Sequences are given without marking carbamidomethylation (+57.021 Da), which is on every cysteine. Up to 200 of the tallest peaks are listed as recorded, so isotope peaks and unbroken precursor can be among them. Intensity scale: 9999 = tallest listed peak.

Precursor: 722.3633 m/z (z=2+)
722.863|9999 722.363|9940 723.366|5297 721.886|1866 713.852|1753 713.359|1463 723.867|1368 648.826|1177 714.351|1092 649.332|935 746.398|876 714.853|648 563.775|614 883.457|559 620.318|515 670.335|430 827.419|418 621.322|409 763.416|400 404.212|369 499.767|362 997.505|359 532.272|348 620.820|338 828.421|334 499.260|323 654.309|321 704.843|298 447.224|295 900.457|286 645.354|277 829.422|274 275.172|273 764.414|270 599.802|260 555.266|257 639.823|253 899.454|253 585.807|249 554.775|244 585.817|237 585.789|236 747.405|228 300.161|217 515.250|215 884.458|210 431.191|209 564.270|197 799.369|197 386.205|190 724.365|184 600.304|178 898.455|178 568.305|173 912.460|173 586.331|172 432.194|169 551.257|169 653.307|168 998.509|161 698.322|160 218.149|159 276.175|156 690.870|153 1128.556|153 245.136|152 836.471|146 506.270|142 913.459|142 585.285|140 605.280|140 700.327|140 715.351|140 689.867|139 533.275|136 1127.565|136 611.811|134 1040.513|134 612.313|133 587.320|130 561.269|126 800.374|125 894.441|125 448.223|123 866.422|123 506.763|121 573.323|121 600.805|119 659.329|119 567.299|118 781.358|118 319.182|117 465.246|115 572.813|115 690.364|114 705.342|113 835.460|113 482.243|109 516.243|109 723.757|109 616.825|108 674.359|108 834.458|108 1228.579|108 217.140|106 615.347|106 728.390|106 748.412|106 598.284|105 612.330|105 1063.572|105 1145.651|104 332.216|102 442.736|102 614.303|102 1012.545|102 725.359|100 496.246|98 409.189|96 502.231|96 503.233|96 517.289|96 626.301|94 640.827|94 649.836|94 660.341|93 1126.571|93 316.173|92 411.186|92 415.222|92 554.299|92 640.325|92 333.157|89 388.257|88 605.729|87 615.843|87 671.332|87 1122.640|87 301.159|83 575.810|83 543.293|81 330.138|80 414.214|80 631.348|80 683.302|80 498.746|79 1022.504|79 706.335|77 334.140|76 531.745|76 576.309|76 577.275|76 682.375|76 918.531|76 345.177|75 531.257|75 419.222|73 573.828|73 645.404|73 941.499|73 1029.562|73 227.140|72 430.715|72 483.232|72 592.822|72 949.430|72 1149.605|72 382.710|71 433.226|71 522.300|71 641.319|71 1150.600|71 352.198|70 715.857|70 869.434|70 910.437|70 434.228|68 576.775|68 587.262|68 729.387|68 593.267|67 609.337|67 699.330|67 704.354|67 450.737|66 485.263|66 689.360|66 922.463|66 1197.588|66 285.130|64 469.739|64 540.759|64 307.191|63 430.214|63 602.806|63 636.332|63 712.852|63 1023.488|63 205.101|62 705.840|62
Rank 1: FGLENHTIQEGAK
ID confidence: very high, 99%
PTMs: none
Formula: C63H98N18O21
Explained intensity: 71%
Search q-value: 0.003
Neutral mass: 1442.712 Da
Peptide ends: one end was not made by the enzyme
Assigned peaks: {"218.149": "y2", "275.172": "y3", "404.212": "y4", "532.272": "y5", "645.354": "y6", "746.398": "y7", "883.457": "y8", "997.505": "y9", "499.260": "y9^2+", "563.775": "y10^2+", "620.318": "y11^2+", "648.826": "y12^2+", "205.101": "b2", "447.224": "b4", "561.269": "b5", "698.322": "b6", "799.369": "b7", "912.460": "b8", "1040.513": "b9", "585.285": "b10^2+", "386.205": "y4-H2O", "515.250": "y5-NH3", "728.390": "y7-H2O", "866.422": "y8-NH3", "433.226": "y8-H2O^2+", "554.775": "y10-H2O^2+", "555.266": "y10-NH3^2+", "611.811": "y11-NH3^2+", "639.823": "y12-H2O^2+", "781.358": "b7-H2O", "894.441": "b8-H2O", "1022.504": "b9-H2O", "1023.488": "b9-NH3", "576.775": "b10-NH3^2+", "605.280": "b11-NH3^2+", "884.458": "a8", "713.359": "prec-H2O^2+", "713.852": "prec-NH3^2+", "722.363": "prec^2+", "352.198": "internal HTI", "448.223": "b4 13C", "533.275": "y5 13C", "577.275": "b10-NH3^2+ 13C", "612.313": "y11-NH3^2+ 13C", "620.820": "y11^2+ 13C", "621.322": "y11^2+ 13C2", "640.325": "y12-H2O^2+ 13C", "640.827": "y12-H2O^2+ 13C2", "649.332": "y12^2+ 13C", "649.836": "y12^2+ 13C2", "699.330": "b6 13C", "714.351": "prec-NH3^2+ 13C", "714.853": "prec-NH3^2+ 13C2", "715.351": "prec-NH3^2+ 13C3", "722.863": "prec^2+ 13C", "723.366": "prec^2+ 13C2", "723.867": "prec^2+ 13C3", "729.387": "y7-H2O 13C", "747.405": "y7 13C", "748.412": "y7 13C2", "800.374": "b7 13C", "913.459": "b8 13C", "998.509": "y9 13C"}

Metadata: Sample origin: Flavobacterium sp. F52. Conditions of this sample: strain: DSM2064 (UW101); material: whole cells; medium: minimal A medium with xyloglucan. The protease here was trypsin. These spectra were measured on Orbitrap Fusion.